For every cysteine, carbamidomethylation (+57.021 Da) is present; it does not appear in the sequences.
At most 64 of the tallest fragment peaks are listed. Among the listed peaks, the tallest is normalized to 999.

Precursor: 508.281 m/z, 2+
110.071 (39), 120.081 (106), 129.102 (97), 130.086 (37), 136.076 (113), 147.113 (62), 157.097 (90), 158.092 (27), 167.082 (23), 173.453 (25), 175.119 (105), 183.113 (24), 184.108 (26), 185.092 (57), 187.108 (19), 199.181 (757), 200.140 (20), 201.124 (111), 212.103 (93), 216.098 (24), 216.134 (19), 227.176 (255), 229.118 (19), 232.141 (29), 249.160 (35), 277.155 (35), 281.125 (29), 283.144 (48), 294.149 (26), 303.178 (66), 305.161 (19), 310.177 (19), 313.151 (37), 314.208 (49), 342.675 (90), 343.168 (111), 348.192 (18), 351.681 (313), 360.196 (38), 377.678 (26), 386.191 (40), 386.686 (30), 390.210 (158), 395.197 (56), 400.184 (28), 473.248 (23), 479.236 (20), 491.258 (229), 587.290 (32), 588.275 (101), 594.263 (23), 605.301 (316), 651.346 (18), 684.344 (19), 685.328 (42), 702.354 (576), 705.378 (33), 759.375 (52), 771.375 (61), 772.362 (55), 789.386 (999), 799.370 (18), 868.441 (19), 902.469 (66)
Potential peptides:
1. LISPNTSAGR, 99%
PTMs: none; Elemental formula: C42H74N14O15; Calculated monoisotopic mass: 1014.5458 Da; Residues whose order the peaks leave open: none
Marked peaks:
- y1+, 175.119
- y2+, 232.141
- y3+, 303.178
- y4+, 390.210
- y5+, 491.258
- y6+, 605.301
- y7+, 702.354
- y7++, 351.681
- y8+, 789.386
- y8++, 395.197
- y9+, 902.469
- b2+, 227.176
- b3+, 314.208
- y1-NH3+, 158.092
- y5-H2O+, 473.248
- y6-H2O+, 587.290
- y6-NH3+, 588.275
- y6-H2O++, 294.149
- y7-H2O+, 684.344
- y7-NH3+, 685.328
- y7-H2O++, 342.675
- y7-NH3++, 343.168
- y8-H2O+, 771.375
- y8-NH3+, 772.362
- y8-H2O++, 386.191
- y8-NH3++, 386.686
- a2+, 199.181
- int SP-CO, 157.097
- int SP-H2O, 167.082
- int IS-H2O, 183.113
- int PN-CO, 184.108
- int SP, 185.092
- int IS, 201.124
- int PN, 212.103
- int NT, 216.098
- int PNT, 313.151
- int SPNT, 400.184

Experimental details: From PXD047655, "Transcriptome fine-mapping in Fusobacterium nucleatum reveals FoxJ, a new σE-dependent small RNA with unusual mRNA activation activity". The sample was obtained from Fusobacterium nucleatum subsp. nucleatum ATCC 23726. Conditions of this sample: strain: ATCC 23726; material: cells; genome: NZ_CP028109.1. Proteins were proteolysed with trypsin. Peptides were fragmented with HCD and the spectra were recorded on Orbitrap Fusion.